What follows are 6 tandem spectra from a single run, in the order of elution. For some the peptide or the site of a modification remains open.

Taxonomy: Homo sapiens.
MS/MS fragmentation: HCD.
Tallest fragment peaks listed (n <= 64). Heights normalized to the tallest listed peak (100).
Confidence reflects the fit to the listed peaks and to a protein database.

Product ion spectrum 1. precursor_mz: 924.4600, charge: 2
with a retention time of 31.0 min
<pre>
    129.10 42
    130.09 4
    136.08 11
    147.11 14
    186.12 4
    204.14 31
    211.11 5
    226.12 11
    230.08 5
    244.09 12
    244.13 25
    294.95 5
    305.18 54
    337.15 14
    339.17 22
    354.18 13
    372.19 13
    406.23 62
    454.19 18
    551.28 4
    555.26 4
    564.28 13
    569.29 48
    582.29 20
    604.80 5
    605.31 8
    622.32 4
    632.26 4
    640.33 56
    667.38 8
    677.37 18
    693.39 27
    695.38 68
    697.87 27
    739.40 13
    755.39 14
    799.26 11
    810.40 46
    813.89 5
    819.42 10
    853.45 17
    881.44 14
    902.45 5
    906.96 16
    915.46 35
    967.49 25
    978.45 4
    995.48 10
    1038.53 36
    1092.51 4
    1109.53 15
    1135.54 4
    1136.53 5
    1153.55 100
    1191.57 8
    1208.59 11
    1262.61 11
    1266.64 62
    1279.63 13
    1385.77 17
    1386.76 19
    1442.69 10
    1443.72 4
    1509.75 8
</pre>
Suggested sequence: [Gln->pyro-Glu]-QVQDKIDANNVAYTTGK
Match probability: 99%
Elemental formula: C79H126N22O29
Precursor mass error: -0.4 ppm
Protein match: Gamma-butyrobetaine dioxygenase (BBOX1, O75936)
Labelled peaks: y(11) 1153.55, b(6) 695.38, y(12) 1266.64, y(4) 406.23, y(6) 640.33, y(3) 305.18, y(5) 569.29, b(7) 810.40, y(1)-18 129.10, y(10) 1038.53, precursor-18^2 915.46, y(2) 204.14, y(13)^2 697.87, int DK 244.13, y(9) 967.49, b(3) 339.17, b(5) 582.29, b(6)-18 677.37, b(4) 454.19, y(8) 853.45, b(10) 1109.53, y(1) 147.11, y(14)^2 755.39, b(8) 881.44, b(12) 1279.63, y(7) 739.40, int QDK 372.19, b(5)-18 564.28, int QD 244.09, Imm-Y 136.08, b(11) 1208.59, b(12)-17 1262.61, b(9) 995.48, b(13) 1442.69, y(15)^2 819.42, b(11)-17 1191.57, y(14) 1509.75, a(6) 667.38, b(11)^2 604.80, y(11)-17 1136.53, b(2) 211.11, b(15)-18^2 813.89, y(11)-18 1135.54, y(2)-18 186.12, b(9)-17 978.45, b(10)^2 555.26, y(1)-17 130.09, b(10)-17 1092.51, y(5)-18 551.28, y(6)-18 622.32

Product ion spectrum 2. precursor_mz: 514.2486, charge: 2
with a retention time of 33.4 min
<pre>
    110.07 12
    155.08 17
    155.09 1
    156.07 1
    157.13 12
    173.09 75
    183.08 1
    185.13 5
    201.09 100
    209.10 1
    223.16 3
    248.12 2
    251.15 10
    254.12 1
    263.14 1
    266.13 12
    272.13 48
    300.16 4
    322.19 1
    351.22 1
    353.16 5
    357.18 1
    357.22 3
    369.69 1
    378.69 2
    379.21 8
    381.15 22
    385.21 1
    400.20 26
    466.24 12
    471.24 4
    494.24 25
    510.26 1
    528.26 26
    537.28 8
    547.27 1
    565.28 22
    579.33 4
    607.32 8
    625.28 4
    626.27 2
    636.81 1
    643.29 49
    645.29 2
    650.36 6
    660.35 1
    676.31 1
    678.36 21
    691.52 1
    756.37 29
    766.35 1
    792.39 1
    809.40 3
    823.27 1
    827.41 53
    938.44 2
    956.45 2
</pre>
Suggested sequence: AEALDGAHLM
Match probability: 99%
Elemental formula: C43H70N12O15S
Precursor mass error: +2.2 ppm
Protein match: Gamma-butyrobetaine dioxygenase (BBOX1, O75936)
Labelled peaks: b(2) 201.09, a(2) 173.09, y(8) 827.41, y(6) 643.29, b(3) 272.13, y(7) 756.37, y(3) 400.20, y(5) 528.26, int DGAH 381.15, int AL-28 157.13, Imm-H 110.07, int GAH 266.13, int HL 251.15, int GAHL 379.21, int AL 185.13, y(6)-18 625.28, y(4) 471.24, int ALD 300.16, a(4) 357.22, y(8)-18 809.40, int HL-28 223.16, y(9) 956.45, y(9)-18 938.44, y(7)^2 378.69, b(2)-18 183.08, int AHL 322.19, b(4) 385.21, y(2) 263.14, y(7)-18^2 369.69, b(3)-18 254.12, int AH 209.10, int ALDG 357.18

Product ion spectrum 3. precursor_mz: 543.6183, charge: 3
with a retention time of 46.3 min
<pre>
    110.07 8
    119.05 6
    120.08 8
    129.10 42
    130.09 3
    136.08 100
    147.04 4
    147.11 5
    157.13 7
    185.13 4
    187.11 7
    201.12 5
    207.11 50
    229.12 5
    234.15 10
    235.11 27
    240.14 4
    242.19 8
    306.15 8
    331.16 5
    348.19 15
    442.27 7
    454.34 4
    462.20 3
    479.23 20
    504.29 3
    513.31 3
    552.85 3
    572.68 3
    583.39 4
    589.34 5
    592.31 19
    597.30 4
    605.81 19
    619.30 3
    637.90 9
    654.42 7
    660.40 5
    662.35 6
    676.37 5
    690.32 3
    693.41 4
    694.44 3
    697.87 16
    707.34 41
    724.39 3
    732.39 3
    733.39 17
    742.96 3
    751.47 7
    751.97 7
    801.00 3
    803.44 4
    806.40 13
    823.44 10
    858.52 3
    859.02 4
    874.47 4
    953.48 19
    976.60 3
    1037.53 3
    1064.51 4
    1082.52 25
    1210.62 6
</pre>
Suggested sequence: YAALKEFVDLMNSK
Match probability: 99%
Elemental formula: C74H117N17O22S
Precursor mass error: +3.1 ppm
Protein match: Gamma-butyrobetaine dioxygenase (BBOX1, O75936)
Labelled peaks: Imm-Y 136.08, a(2) 207.11, y(1)-18 129.10, y(6) 707.34, b(2) 235.11, y(9) 1082.52, y(4) 479.23, y(5) 592.31, y(8) 953.48, y(10)^2 605.81, y(13)^2 733.39, y(12)^2 697.87, y(3) 348.19, y(7) 806.40, b(7) 823.44, y(2) 234.15, Imm-F 120.08, int LK 242.19, b(3) 306.15, int AL-28 157.13, int ALKE 442.27, y(11)^2 662.35, y(10) 1210.62, b(6) 676.37, y(3)-17 331.16, y(1) 147.11, int DL-28 201.12, int DL 229.12, y(9)-18 1064.51, y(10)-17^2 597.30, int AL 185.13, b(9) 1037.53, y(1)-17 130.09, y(4)-17 462.20, int KEFV 504.29, y(6)-17 690.32, y(13)-18^2 724.39

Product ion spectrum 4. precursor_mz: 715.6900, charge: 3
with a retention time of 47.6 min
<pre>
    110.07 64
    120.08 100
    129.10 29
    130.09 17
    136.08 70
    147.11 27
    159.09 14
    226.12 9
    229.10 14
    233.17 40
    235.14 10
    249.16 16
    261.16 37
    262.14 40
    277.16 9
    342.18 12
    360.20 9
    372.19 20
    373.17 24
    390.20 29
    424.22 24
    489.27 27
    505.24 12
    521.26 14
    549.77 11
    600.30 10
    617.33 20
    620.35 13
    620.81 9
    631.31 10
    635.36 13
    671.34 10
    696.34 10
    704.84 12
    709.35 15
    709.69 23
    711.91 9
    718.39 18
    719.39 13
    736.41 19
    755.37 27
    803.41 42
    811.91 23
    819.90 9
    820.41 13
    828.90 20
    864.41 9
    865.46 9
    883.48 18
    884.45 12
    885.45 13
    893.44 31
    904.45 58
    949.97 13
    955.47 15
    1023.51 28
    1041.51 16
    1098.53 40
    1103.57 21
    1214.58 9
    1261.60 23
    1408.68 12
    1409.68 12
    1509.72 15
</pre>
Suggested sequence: [Acetyl]-GFLYLTFYGHTWQVQDK
Match probability: 99%
Elemental formula: C104H141N23O27
Precursor mass error: +5.3 ppm
Protein match: Gamma-butyrobetaine dioxygenase (BBOX1, O75936)
Labelled peaks: Imm-F 120.08, Imm-Y 136.08, Imm-H 110.07, y(7) 904.45, y(6) 803.41, y(2) 262.14, y(9) 1098.53, int FL-28 233.17, int FL 261.16, y(14)^2 893.44, y(3) 390.20, y(1)-18 129.10, y(16)^2 1023.51, y(12)^2 755.37, y(4) 489.27, y(1) 147.11, int FLY 424.22, y(3)-17 373.17, y(13)^2 811.91, y(10) 1261.60, precursor-18^3 709.69, y(3)-18 372.19, y(5) 617.33, b(13)^2 828.90, y(1)-17 130.09, int LY-28 249.16, y(8) 1041.51, y(12) 1509.72, b(2)-18 229.10, y(8)^2 521.26, Imm-W 159.09, b(7) iso1 885.45, b(6)-18 719.39, b(13)-18^2 iso1 820.41, y(15)^2 949.97, y(11) iso1 1409.68, b(7) 884.45, y(11)^2 704.84, b(3)-18 342.18, b(4)-18 505.24, y(11) 1408.68, y(9)^2 549.77, y(10)^2 631.31, y(5)-17 600.30, b(3) 360.20, int LY 277.16, b(13)-18^2 819.90

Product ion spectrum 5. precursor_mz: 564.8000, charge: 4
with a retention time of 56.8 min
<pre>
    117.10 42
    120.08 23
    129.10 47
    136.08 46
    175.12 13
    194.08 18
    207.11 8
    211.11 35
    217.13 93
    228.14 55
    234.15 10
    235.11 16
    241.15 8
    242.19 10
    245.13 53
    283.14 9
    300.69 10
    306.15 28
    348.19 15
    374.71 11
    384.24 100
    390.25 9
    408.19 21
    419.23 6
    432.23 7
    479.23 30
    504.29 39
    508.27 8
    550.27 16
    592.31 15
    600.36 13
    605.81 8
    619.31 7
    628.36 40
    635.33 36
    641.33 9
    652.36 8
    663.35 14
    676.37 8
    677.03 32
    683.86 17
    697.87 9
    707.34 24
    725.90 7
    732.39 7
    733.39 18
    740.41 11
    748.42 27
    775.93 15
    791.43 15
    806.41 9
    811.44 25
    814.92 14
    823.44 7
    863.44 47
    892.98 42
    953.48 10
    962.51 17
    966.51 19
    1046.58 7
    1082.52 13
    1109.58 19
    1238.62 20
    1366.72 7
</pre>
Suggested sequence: unknown

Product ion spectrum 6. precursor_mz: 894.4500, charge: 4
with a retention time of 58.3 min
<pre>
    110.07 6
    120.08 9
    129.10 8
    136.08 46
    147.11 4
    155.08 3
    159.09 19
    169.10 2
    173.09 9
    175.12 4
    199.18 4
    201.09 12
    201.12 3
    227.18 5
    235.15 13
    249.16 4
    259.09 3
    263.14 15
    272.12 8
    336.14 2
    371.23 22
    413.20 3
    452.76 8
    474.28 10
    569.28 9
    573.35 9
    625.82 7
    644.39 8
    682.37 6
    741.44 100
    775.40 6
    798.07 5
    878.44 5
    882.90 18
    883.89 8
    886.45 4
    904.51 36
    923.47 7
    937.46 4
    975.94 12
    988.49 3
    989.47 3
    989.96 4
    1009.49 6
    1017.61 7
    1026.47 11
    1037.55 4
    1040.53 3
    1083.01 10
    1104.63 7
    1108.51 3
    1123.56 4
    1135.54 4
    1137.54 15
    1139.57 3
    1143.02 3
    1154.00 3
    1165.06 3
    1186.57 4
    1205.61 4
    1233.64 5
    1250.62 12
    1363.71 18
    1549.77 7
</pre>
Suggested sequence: QKAEALDGAHLMQILWYDEEESLYPAVWLR
Match probability: 90%
Elemental formula: C164H244N40O48S
Precursor mass error: +3.0 ppm
Protein match: Gamma-butyrobetaine dioxygenase (BBOX1, O75936)
Labelled peaks: y(6) 741.44, Imm-Y 136.08, y(7) 904.51, y(6)^2 371.23, Imm-W 159.09, int AE 201.09, y(3) 474.28, int AE-28 173.09, y(4) 573.35, int AEA 272.12, y(7)^2 452.76, y(5) 644.39, y(9) 1104.63, Imm-H 110.07, int IL 227.18, y(1) 175.12, int IL-28 199.18, int SL 201.12, int EE 259.09, int PA 169.10